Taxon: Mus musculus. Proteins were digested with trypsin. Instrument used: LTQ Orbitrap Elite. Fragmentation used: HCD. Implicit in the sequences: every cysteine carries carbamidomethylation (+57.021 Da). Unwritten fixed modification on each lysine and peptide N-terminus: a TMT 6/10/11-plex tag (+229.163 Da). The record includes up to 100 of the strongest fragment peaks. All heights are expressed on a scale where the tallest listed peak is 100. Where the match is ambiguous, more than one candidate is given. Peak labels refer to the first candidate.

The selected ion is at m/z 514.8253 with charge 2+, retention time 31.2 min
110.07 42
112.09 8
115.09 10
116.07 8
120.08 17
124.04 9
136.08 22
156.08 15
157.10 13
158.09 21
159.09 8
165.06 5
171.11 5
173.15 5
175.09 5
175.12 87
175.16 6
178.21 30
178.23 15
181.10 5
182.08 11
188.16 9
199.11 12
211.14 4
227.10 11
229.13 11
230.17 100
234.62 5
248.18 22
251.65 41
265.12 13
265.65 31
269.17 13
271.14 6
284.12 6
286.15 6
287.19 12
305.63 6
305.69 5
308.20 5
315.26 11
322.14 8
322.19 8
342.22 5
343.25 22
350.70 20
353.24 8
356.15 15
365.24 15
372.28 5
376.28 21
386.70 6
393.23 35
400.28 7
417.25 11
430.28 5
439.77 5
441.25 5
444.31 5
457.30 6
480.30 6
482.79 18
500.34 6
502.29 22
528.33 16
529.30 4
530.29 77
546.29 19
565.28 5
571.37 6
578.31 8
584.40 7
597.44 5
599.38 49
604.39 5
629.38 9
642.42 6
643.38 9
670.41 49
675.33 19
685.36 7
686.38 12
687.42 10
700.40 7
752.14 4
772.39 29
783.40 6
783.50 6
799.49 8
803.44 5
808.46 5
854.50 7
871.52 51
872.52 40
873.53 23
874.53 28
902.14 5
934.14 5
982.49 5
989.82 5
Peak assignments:
175.12  y(1)
430.28  y(4)
629.38  y(7)
287.19  b(1)
400.28  b(2)
457.30  b(3)
528.33  b(4)
599.38  b(5)
670.41  b(6)
783.50  b(7)
158.09  y(1)-NH3
229.13  y(2)-NH3
342.22  y(3)-NH3
372.28  a(2)
500.34  a(4)
642.42  a(6)
112.09  immonium R-NH3
230.17  whole tag
Proposed peptides: {"GLGAAALAR": "99%"}
Formula: C42[13C]4H82N13[15N]O12
Theoretical neutral mass: 1027.6341 Da
Precursor mass error: +1.9 ppm
Bonds covered: 8 of 8
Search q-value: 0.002
Protein match: Potassium voltage-gated channel subfamily A member 7 (Kcna7, Q17ST2)
Protein positions: 129-137
Organism: Mus musculus
Measured neutral mass: 1027.636 Da
Order not shown by the fragments: none